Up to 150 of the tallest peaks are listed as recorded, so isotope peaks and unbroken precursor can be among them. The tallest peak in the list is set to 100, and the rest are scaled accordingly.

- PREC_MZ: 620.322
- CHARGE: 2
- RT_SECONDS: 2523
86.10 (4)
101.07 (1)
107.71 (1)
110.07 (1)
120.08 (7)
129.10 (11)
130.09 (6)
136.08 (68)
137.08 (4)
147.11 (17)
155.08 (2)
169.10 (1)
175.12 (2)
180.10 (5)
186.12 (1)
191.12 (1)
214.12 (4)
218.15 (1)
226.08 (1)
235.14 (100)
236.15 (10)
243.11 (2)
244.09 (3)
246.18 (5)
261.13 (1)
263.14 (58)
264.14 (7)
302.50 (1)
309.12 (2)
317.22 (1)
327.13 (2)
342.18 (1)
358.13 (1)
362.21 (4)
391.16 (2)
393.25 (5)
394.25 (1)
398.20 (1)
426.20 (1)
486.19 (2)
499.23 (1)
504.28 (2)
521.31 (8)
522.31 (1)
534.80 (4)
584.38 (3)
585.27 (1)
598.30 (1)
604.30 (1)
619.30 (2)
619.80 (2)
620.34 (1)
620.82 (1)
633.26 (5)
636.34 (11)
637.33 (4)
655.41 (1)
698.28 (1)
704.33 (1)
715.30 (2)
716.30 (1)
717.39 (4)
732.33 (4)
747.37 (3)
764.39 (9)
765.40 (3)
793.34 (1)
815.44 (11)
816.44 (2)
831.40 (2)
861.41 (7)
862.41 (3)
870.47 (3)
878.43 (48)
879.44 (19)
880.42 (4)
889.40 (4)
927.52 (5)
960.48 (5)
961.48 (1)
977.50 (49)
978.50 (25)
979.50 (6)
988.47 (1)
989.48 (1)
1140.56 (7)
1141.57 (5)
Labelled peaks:
101.07 imm Q
120.08 imm F
129.10 y1-H2O
130.09 y1-NH3
136.08 imm Y
137.08 imm Y M+1
147.11 y1
186.12 int. VN-CO
214.12 int. VN
235.14 a2
236.15 a2 M+1
243.11 int. NQ
244.09 int. QD
246.18 y2
263.14 b2
264.14 b2 M+1
342.18 int. VNQ
358.13 int. NQD
362.21 b3
391.16 int. DQF
393.25 y3
394.25 y3 M+1
486.19 int. NQDQ
504.28 y4-NH3
521.31 y4
522.31 y4 M+1
604.30 b5
636.34 y5
637.33 y5 M+1
747.37 y6-NH3
764.39 y6
765.40 y6 M+1
861.41 y7-NH3
862.41 y7-NH3 M+1
878.43 y7
879.44 y7 M+1
960.48 y8-NH3
961.48 y8-NH3 M+1
977.50 y8
978.50 y8 M+1
1140.56 y9
1141.57 y9 M+1
Best hit: VYVNQDQFVK 0.99
Modified residues: none
Cleavages seen: 9 of 9
Order not fixed by the main ion series: none

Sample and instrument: Derived from Nasonia vitripennis. Proteins were cut into peptides with trypsin. The experiment used Q Exactive HF as its mass spectrometer.